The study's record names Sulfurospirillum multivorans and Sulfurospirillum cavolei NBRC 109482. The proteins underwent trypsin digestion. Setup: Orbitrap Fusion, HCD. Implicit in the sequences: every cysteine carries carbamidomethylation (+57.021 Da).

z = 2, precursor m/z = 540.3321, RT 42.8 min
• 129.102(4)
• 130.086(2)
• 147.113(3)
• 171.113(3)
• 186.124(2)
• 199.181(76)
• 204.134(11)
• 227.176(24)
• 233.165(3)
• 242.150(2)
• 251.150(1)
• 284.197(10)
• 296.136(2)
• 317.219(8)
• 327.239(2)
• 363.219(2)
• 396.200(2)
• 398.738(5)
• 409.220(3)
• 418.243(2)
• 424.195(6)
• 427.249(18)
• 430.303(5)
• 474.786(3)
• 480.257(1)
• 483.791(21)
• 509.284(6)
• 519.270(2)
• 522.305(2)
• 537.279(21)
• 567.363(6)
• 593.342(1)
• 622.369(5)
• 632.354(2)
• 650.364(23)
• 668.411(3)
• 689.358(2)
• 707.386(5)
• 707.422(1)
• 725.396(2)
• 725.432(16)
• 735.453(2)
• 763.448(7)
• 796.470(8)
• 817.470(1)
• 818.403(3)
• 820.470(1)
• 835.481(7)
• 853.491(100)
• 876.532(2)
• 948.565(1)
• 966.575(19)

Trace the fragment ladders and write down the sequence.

With m/z 540.3321 and charge 2+, the precursor has a neutral mass of 1078.650 Da.

y series, read from the C-terminus, starting from water plus a proton (19.018):
y1 147.113: +128.095 = K
y2 204.134: +57.021 = G
y3 317.219: +113.085 = L/I
y4 430.303: +113.084 = L/I
y5 567.363: +137.060 = H
y6 668.411: +101.048 = T
y7 725.432: +57.021 = G
y8 796.470: +71.038 = A
y9 853.491: +57.021 = G
y10 966.575: +113.084 = L/I
From the final y ion to the full peptide (MH+): 113.08 = L/I

Reading from the N-terminal end, the b series starts at a proton (1.007):
b2 227.176: +226.169 = maybe L/I + L/I
b3 284.197: +57.021 = G
b(n) 650.364: +366.167 = unidentified residues
b(n) 763.448: +113.084 = L/I
b(n) 876.532: +113.084 = L/I
Subtracting water and the last b ion from MH+: 185.11 = a gap that could be G + K

The spectrum is assigned to ILGAGTHILGK, calculated mass 1078.650 Da. The masses do not tell L from I, so that choice is not read from the ladders.

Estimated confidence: secure, 99%
Labelled peaks: 147.113 (y1) | 204.134 (y2) | 317.219 (y3) | 430.303 (y4) | 567.363 (y5) | 668.411 (y6) | 725.432 (y7) | 363.219 (y7++) | 796.470 (y8) | 398.738 (y8++) | 853.491 (y9) | 427.249 (y9++) | 966.575 (y10) | 483.791 (y10++) | 227.176 (b2) | 284.197 (b3) | 650.364 (b7) | 763.448 (b8) | 876.532 (b9) | 129.102 (y1-H2O) | 130.086 (y1-NH3) | 186.124 (y2-H2O) | 707.422 (y7-H2O) | 835.481 (y9-H2O) | 418.243 (y9-H2O++) | 948.565 (y10-H2O) | 474.786 (y10-H2O++) | 632.354 (b7-H2O) | 199.181 (a2) | 622.369 (a7) | 735.453 (a8) | 171.113 (internal-LG) | 242.150 (internal-LGA) | 251.150 (internal-HI) | 296.136 (internal-GTH) | 409.220 (internal-GTHI)